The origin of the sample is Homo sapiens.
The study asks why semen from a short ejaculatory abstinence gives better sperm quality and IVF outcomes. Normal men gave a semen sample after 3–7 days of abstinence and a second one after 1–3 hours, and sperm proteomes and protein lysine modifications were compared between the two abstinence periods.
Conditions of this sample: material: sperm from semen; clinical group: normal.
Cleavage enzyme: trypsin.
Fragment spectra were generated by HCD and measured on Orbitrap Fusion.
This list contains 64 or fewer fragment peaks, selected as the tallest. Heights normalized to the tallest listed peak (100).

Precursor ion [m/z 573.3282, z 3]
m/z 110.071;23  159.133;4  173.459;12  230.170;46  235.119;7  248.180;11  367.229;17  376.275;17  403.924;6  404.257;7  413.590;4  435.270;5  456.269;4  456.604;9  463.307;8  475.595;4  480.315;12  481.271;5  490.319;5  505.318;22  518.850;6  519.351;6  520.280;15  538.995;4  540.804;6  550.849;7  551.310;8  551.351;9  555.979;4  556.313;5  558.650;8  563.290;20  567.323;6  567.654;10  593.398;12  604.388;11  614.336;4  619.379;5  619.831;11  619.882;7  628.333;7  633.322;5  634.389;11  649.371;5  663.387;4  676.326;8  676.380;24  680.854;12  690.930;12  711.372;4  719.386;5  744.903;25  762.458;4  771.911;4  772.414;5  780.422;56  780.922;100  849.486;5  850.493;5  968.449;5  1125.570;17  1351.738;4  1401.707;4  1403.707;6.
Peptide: (tmt)-HLIPAANTGESK(tmt) with a sodium ion in place of a proton (+21.982 Da) (unlocalised)
Probability correct: 90%
Protein: 14-3-3 protein epsilon (YWHAE, P62258) | Location: 107-118
Ion assignments:
m/z 376.275: y1
m/z 463.307: y2
m/z 614.336: y3
m/z 1125.570: y9
m/z 563.290: y9 2+
m/z 619.831: y10 2+
m/z 1351.738: y11
m/z 367.229: b1
m/z 480.315: b2
m/z 593.398: b3
m/z 628.333: b10 2+
m/z 567.323: parent-H2O 3+
m/z 567.654: parent-NH3 3+
m/z 110.071: imm(H)
m/z 230.170: whole tag